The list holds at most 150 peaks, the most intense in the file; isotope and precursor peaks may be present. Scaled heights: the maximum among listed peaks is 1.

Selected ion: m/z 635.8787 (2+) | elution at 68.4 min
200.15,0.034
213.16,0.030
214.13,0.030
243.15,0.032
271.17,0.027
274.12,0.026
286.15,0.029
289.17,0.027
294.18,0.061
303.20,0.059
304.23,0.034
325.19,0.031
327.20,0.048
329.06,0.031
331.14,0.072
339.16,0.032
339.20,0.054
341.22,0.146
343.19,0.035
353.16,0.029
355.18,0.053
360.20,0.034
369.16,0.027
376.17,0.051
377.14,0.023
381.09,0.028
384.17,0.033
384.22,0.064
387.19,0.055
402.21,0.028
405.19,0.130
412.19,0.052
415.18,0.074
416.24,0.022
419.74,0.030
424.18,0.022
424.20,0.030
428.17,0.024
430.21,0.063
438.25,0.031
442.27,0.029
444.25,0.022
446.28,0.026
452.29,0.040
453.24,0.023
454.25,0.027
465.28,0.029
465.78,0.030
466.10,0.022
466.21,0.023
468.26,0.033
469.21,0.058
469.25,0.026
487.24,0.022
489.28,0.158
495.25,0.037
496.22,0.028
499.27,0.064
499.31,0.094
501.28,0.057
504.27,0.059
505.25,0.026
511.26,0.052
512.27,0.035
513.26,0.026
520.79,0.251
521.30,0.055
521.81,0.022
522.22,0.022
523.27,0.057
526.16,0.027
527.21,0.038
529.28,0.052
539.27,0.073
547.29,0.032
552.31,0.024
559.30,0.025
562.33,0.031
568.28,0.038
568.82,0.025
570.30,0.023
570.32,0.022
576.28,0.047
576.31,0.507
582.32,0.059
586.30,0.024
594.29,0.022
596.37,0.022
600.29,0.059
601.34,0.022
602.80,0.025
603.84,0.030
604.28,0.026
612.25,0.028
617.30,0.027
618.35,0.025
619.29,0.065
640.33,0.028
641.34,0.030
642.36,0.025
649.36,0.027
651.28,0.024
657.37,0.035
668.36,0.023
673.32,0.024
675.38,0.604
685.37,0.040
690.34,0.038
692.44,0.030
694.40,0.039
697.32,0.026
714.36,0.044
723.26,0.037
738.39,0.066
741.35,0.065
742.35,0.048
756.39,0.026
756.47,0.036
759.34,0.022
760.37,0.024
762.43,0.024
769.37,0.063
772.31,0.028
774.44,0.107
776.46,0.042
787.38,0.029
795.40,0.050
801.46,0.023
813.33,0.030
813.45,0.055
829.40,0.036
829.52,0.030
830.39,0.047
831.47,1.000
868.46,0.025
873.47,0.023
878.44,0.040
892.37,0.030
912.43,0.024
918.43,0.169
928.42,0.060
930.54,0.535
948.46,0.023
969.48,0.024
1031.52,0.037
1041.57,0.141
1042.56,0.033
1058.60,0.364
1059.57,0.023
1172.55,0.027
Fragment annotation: y8 = 831.47, y6 = 675.38, y9 = 930.54, y5 = 576.31, y10 = 1058.60, y10-H2O++ = 520.79, y4 = 489.28, b3 = 341.22, y10-NH3 = 1041.57, y7 = 774.44, SWG internal = 331.14, QVGV internal = 384.22, VSWG internal = 430.21, y3 = 303.20, y8-H2O = 813.45, GVVS internal = 343.19, y6-H2O = 657.37, b2 = 213.16, y9++ = 465.78, SW internal = 274.12, y8++ = 416.24, b6 = 596.37
Possible peptides:
#1 VIQVGVVSWGVK [99%]
Modified residues: none; Calculated monoisotopic mass: 1269.7445 Da; Precursor error: -1.3 ppm; Cleavages seen: 8 of 11; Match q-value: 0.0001; Order not shown by the fragments: V1-I2, G10-K12

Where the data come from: Cleaved with trypsin. These spectra were measured on timsTOF Pro.